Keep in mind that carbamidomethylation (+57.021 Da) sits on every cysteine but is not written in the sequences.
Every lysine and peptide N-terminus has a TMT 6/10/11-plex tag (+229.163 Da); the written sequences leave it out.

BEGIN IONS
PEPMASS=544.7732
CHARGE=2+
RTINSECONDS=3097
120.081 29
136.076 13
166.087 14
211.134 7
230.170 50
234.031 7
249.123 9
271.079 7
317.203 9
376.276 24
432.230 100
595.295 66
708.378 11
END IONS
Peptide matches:
1) SDYLNTF | very strong, 99%
Formula: C47[13C]4H74N9[15N]O16
Matched intensity: 87%
Backbone bonds with an ion: 5 of 6
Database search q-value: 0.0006
From protein: Isocitrate dehydrogenase [NADP] (idh1, Q802Y2)
Protein positions: 403-409
Protein's organism: Danio rerio
Identified fragments:
F immonium: 120.081
Y immonium: 136.076
y1: 166.087
tag ion: 230.170
y2-18: 249.123
b1: 317.203
b2: 432.230
b3: 595.295
b4: 708.378

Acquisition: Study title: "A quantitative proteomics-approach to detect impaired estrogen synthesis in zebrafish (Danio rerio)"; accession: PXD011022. The material is from Danio rerio. Sample conditions: material: liver; time: 21 days exposure. The proteins underwent trypsin digestion. Instrument used: Q Exactive.